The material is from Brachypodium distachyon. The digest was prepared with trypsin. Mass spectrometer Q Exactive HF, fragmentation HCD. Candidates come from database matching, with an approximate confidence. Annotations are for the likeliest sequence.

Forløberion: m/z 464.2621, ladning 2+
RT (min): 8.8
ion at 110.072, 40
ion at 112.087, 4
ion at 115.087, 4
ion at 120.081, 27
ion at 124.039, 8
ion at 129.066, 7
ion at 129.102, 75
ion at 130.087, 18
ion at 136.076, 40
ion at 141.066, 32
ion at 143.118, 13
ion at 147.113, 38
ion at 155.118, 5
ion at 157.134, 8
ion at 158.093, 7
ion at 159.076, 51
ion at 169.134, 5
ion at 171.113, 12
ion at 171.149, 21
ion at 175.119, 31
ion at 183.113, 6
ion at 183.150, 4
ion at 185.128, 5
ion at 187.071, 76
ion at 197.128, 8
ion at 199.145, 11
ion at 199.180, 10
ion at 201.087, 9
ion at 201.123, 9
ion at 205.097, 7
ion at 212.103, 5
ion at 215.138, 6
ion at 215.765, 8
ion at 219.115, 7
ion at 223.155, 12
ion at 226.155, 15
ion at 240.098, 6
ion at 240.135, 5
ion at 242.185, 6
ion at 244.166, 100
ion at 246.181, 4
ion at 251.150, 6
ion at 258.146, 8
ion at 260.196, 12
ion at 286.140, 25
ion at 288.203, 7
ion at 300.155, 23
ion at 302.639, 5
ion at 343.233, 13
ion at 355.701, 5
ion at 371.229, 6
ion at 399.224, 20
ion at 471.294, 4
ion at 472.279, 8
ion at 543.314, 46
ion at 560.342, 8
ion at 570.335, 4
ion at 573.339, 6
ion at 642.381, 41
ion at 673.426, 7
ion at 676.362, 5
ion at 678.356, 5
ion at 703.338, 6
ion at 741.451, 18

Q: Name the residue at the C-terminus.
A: Lysine [K].

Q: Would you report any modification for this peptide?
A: No.

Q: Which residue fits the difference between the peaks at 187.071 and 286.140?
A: Delta = 99.069; match: valine (V) (residue mass 99.068).

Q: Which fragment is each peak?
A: 147.113: y1 +K, 244.166: y2 +P, 343.233: y3 +V, 472.279: y4 +E, 543.314: y5 +A, 642.381: y6 +V, 741.451: y7 +V, 371.229: y7^2+, 187.071: b2 +GE, 286.140: b3 +V, 129.102: y1-H2O, 130.087: y1-NH3, 226.155: y2-H2O, 159.076: a2, 258.146: a3, 143.118: int(VA-CO), 169.134: int(VP-CO), 171.113: int(VA), 171.149: int(VV-CO), 197.128: int(VP), 199.145: int(VV), 201.087: int(AE), 300.155: int(VAE), 399.224: int(EVVA)

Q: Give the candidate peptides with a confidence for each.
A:
  GEVVAEVPK 99%

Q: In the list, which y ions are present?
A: y1, y2, y3, y4, y5, y6 and y7.

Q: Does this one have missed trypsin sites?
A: No.

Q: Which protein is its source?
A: SET domain-containing protein (LOC100823096, I1IQ17), residues 95 to 103.

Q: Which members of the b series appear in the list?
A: b2 and b3.